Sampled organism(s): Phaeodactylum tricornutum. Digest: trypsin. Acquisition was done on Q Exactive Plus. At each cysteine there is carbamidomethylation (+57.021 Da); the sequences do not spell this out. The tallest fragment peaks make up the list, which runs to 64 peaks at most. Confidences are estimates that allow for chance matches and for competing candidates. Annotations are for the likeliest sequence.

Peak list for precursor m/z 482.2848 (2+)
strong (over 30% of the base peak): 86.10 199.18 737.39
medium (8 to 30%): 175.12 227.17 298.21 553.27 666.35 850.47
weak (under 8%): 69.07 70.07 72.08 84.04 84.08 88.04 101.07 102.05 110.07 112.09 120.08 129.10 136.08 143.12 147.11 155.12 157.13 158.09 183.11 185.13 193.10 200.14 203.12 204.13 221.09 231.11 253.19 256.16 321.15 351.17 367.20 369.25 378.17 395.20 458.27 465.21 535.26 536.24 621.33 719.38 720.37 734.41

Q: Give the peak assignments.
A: 175.12 (y1), 395.20 (y3), 553.27 (y5), 666.35 (y6), 737.39 (y7), 850.47 (y8), 227.17 (b2), 298.21 (b3), 158.09 (y1-NH3), 321.15 (y2-NH3), 378.17 (y3-NH3), 465.21 (y4-NH3), 535.26 (y5-H2O), 536.24 (y5-NH3), 719.38 (y7-H2O), 720.37 (y7-NH3), 199.18 (a2), 157.13 (int(LA-CO)), 185.13 (int(LA)), 193.10 (int(GY-CO)), 221.09 (int(GY)), 256.16 (int(ALA)), 369.25 (int(LALA)), 86.10 (Imm-L/I), 112.09 (Imm-R-NH3), 136.08 (Imm-Y)

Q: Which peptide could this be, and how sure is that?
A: ILALASGYR
P(correct): 99%

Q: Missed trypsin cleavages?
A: Missed cleavages: none.

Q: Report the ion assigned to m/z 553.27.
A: The peak at m/z 553.27 comes from y5, that is, the last 5 residues (ASGYR), charge 1+.